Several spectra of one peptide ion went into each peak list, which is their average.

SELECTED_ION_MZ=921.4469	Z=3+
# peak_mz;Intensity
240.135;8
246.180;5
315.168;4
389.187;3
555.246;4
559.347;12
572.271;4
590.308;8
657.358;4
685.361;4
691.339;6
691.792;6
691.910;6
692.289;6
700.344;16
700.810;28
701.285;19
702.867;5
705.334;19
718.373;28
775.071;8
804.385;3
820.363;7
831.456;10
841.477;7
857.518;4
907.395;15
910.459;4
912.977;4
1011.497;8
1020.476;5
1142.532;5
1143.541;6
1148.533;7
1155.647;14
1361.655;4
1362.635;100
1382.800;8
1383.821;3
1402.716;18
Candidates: {"DQLSSDVQTLNAKVDQLSN[Deamidated]DVNAMR": "fairly confident, 90%"}
Mods: deamidation on N19; Elemental formula: C112H188N34O45S; Backbone bonds with an ion: 7 of 24; Protein match: Major outer membrane lipoprotein Lpp (lpp, P69776); Location: 28-52; Order not fixed by the main ion series: D1-K13, V14-D15, V21-R25
Matched peaks: y5 = 590.308 | y6 = 705.334 | y7 = 820.363 | y8 = 907.395 | y9 = 1020.476 | y10 = 1148.533 | y12 = 1362.635

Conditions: Sample source (organism): Escherichia coli. Fragmentation was carried out by HCD.